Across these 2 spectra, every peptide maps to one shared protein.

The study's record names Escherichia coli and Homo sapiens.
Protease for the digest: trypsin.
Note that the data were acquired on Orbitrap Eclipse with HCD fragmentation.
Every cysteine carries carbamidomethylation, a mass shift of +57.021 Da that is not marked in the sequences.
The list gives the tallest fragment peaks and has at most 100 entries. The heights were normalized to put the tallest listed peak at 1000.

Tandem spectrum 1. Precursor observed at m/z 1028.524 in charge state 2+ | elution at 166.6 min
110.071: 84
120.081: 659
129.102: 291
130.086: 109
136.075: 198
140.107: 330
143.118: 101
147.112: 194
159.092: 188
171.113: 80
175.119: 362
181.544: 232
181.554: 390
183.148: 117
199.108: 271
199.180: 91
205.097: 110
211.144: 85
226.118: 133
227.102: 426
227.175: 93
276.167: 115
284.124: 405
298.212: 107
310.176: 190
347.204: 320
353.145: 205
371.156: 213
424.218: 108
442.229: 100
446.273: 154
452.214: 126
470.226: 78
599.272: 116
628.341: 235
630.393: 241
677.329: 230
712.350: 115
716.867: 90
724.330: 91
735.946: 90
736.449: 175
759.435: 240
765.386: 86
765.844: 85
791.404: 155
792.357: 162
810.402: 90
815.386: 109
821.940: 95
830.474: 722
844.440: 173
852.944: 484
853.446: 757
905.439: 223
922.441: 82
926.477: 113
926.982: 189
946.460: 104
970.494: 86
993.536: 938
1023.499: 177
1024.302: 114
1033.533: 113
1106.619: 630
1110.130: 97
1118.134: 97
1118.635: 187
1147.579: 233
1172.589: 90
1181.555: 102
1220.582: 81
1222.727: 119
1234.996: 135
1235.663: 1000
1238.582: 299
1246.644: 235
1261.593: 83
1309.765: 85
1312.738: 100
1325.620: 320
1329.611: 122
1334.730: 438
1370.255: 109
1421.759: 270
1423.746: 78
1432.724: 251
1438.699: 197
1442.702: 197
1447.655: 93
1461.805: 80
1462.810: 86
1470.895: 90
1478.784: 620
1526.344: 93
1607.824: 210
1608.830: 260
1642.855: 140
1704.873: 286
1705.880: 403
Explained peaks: 120.081 -> imm(F), 136.075 -> imm(Y), 175.119 -> y1, 205.097 -> b2, 276.167 -> y2, 284.124 -> internal PEG, 347.204 -> y3, 371.156 -> internal PEGS, 446.273 -> y4, 470.226 -> internal PEGSV, 630.393 -> y5, 759.435 -> y6, 830.474 -> y7, 852.944 -> y15²⁺, 853.446 -> y15²⁺+i, 926.477 -> y16²⁺, 926.982 -> y16²⁺+i, 993.536 -> y8, 1106.619 -> y9, 1235.663 -> y10, 1334.730 -> y11, 1421.759 -> y12, 1478.784 -> y13, 1607.824 -> y14, 1608.830 -> y14+i, 1704.873 -> y15, 1705.880 -> y15+i
Ranked matches:
#1 FGFPEGSVELYAEK[Propionyl]VATR [probable, 90%]

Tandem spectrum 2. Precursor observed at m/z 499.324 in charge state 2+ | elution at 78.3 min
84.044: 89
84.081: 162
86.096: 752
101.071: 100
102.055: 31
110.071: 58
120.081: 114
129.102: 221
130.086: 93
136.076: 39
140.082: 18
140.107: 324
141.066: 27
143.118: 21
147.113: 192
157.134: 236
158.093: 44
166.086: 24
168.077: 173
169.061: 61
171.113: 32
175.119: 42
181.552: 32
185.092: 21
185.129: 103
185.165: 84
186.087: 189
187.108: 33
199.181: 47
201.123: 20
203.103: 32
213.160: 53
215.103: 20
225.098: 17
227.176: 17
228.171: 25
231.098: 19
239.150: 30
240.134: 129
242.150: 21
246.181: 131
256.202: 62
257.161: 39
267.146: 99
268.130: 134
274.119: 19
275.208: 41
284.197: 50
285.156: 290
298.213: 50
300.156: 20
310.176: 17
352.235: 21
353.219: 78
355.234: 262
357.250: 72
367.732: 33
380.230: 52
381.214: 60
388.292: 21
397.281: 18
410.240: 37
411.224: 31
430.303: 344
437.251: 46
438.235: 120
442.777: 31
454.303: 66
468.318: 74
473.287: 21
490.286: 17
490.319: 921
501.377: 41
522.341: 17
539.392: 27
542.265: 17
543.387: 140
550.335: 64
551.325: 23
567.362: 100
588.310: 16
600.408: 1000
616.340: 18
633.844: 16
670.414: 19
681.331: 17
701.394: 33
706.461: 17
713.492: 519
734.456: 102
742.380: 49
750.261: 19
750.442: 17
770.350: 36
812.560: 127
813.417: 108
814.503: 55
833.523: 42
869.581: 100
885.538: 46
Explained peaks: 84.044 -> imm(Q-NH3), 84.081 -> imm(K-NH3), 86.096 -> imm(L/I), 101.071 -> a1, 129.102 -> y1-H2O, 130.086 -> y1-NH3, 143.118 -> internal LG-CO, 147.113 -> y1, 158.093 -> a2, 168.077 -> b2-H2O, 169.061 -> b2-NH3, 171.113 -> internal LG, 185.165 -> internal VL-CO, 186.087 -> b2, 213.160 -> internal VL, 228.171 -> y2-H2O, 246.181 -> y2, 256.202 -> internal K[Propionyl]V-CO, 257.161 -> a3, 267.146 -> b3-H2O, 268.130 -> b3-NH3, 284.197 -> internal K[Propionyl]V, 285.156 -> b3, 298.213 -> internal IK[Propionyl], 355.234 -> internal GIK[Propionyl], 357.250 -> y6²⁺, 367.732 -> b7-H2O²⁺, 380.230 -> b4-H2O, 381.214 -> b4-NH3, 397.281 -> internal IK[Propionyl]V, 430.303 -> y3, 437.251 -> b5-H2O, 438.235 -> b5-NH3, 454.303 -> internal GIK[Propionyl]V, 468.318 -> internal LGIK[Propionyl], 490.319 -> parent-H2O²⁺, 543.387 -> y4, 550.335 -> b6-H2O, 551.325 -> b6-NH3, 600.408 -> y5, 713.492 -> y6, 734.456 -> b7-H2O, 812.560 -> y7, 833.523 -> b8-H2O, 869.581 -> y8
Ranked matches:
#1 QGVLGIK[Propionyl]VK [probable, 90%]

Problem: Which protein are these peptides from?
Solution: Small ribosomal subunit protein uS3 (RPS3, P23396, Homo sapiens).

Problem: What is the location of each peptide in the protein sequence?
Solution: FGFPEGSVELYAEKVATR (77-94), QGVLGIKVK (179-187).

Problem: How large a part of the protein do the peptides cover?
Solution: Residue count: 27 covered of 243 total (11%).